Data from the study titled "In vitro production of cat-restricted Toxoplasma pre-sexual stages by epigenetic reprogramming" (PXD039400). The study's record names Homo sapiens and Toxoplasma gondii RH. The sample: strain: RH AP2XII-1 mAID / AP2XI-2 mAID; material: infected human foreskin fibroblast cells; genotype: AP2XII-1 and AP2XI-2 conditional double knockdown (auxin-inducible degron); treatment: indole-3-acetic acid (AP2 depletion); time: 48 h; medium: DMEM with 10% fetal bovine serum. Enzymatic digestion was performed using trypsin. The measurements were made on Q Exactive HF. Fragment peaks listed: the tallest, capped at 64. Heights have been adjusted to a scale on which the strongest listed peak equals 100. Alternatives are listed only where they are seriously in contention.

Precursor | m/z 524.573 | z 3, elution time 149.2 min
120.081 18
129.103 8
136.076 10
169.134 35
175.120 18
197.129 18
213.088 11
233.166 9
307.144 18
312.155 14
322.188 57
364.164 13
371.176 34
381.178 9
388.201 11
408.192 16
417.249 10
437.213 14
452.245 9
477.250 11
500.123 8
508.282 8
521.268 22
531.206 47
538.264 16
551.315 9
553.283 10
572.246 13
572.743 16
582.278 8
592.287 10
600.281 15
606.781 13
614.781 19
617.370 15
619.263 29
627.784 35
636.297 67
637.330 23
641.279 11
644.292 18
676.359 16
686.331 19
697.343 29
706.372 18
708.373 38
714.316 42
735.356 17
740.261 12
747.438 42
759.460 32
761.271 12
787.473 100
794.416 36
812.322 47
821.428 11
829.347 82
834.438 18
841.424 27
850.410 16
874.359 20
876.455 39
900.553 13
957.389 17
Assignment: C[Carbamidomethyl]PLC[Carbamidomethyl]LVDNYDFR
Posterior probability: 99%
Other contenders: none in contention
Elemental formula: C68H102N18O21S2; Theoretical neutral mass: 1570.6908 Da; Backbone bonds with an ion: 9 of 11; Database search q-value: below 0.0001
Annotation:
175.120 → y1
322.188 → y2
437.213 → y3
600.281 → y4
714.316 → y5
829.347 → y6
371.176 → b3
531.206 → b4
644.292 → b5
812.322 → y6-NH3
697.343 → y11-H2O^2+
120.081 → imm F
136.076 → imm Y